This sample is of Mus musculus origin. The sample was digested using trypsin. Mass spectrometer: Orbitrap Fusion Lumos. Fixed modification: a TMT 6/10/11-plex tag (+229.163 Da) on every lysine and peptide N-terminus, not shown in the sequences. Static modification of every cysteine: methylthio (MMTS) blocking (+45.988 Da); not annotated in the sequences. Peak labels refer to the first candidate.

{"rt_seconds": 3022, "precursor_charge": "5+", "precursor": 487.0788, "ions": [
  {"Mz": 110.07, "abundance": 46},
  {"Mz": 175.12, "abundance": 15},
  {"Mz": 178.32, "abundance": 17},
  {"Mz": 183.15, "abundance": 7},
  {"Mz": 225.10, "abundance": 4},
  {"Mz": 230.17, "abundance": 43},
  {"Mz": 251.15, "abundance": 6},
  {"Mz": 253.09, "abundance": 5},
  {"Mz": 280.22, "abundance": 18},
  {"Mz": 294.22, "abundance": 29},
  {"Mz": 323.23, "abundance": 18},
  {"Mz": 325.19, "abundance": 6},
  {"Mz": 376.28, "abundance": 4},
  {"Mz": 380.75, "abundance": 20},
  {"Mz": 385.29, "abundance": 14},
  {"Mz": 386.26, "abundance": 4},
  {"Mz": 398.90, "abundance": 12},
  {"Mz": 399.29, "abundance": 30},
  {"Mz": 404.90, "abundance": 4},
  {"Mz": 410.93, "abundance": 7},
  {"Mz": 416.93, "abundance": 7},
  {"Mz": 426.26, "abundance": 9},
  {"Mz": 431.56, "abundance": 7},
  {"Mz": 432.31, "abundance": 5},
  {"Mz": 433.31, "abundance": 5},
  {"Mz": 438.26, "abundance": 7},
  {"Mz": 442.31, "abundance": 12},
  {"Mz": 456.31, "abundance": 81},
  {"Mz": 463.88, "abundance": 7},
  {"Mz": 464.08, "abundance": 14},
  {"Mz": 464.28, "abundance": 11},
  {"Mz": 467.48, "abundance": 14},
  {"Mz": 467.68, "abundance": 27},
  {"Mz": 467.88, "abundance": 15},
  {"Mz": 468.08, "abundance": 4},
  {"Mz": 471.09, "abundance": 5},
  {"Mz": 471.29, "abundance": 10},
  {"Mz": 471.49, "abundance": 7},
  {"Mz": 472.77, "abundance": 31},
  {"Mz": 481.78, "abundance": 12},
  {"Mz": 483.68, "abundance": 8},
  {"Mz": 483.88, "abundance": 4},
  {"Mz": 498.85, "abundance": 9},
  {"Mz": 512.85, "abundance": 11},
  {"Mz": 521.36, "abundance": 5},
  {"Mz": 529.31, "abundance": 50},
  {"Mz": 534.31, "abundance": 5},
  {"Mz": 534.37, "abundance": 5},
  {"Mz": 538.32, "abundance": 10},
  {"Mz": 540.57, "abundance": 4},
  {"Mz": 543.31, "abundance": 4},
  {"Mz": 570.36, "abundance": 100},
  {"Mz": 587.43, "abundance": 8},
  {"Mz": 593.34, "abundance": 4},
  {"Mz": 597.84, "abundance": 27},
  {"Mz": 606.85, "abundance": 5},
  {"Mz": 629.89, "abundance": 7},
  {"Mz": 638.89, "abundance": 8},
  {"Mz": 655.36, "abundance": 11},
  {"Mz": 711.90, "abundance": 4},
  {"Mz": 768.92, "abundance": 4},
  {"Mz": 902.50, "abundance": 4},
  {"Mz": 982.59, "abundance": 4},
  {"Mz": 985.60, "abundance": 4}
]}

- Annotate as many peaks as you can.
  110.07 (immonium H) | 175.12 (y1) | 225.10 (DH-CO internal) | 230.17 (intact tag) | 251.15 (HL internal) | 253.09 (DH internal) | 294.22 (b1++) | 323.23 (y3++) | 325.19 (PLN internal) | 380.75 (y4++) | 399.29 (b3++) | 426.26 (b7+++) | 431.56 (y8+++) | 438.26 (y5++) | 456.31 (b4++) | 467.48 (p-H3PO4^5) | 467.68 (p-H3PO4^5 iso1) | 467.88 (p-H3PO4^5 iso2) | 468.08 (p-H3PO4^5 iso3) | 472.77 (y6-H3PO4++) | 483.68 (p-NH3^5) | 483.88 (p-NH3^5 iso1) | 512.85 (b5++) | 529.31 (y7-H3PO4++) | 570.36 (b6++) | 587.43 (b1) | 597.84 (y8-H3PO4++) | 629.89 (b7-H2O++) | 638.89 (b7++) | 655.36 (y9-H3PO4++) | 711.90 (y10-H3PO4++) | 768.92 (y11-H3PO4++)

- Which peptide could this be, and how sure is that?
  1. KPLNIDHLS(+79.97)DDKLR - 99%

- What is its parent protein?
  Troponin T, fast skeletal muscle (Tnnt3, Q9QZ47), residues 198 to 211.

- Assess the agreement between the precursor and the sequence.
  The computed m/z is 487.0794; the error is therefore -1.2 ppm.

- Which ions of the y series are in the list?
  y1, y3, y4, y5 and y8.

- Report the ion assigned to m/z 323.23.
  The ion y3++ accounts for m/z 323.23: the last 3 residues (KLR), charge 2+.